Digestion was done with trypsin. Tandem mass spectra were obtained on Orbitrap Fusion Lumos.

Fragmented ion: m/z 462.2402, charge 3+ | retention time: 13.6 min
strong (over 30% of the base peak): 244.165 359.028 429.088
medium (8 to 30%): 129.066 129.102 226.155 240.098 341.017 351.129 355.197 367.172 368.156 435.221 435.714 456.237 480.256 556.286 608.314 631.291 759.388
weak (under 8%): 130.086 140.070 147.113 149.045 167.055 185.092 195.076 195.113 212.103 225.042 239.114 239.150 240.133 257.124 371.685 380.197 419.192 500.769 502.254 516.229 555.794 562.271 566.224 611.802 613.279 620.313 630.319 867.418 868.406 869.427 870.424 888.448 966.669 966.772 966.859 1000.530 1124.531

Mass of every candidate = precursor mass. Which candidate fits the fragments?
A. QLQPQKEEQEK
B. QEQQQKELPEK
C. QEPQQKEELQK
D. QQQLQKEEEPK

Option D.

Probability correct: 99%
Ion assignments: 244.165 y2, 129.102 y1-18, 240.098 b2-17, 456.237 precursor-18(3+), 631.291 y5, 368.156 b3-17, 759.388 y6, 556.286 y9-17(2+), 435.714 y7-17(2+), 608.314 b5-18, 367.172 b3-18, 435.221 y7-18(2+), 480.256 b4-18, 226.155 y2-18, 355.197 y3-18, 502.254 y4, 555.794 y9-18(2+), 239.114 b2-18, 500.769 y8(2+), 516.229 internal-KEEE, 147.113 y1, 380.197 y6(2+), 562.271 b9-18(2+), 613.279 y5-18, 257.124 b2, 620.313 y10-17(2+), 130.086 y1-17, 870.424 y7-17, 371.685 y6-17(2+), 1000.530 y8, 1124.531 b9-17, 869.427 y7-18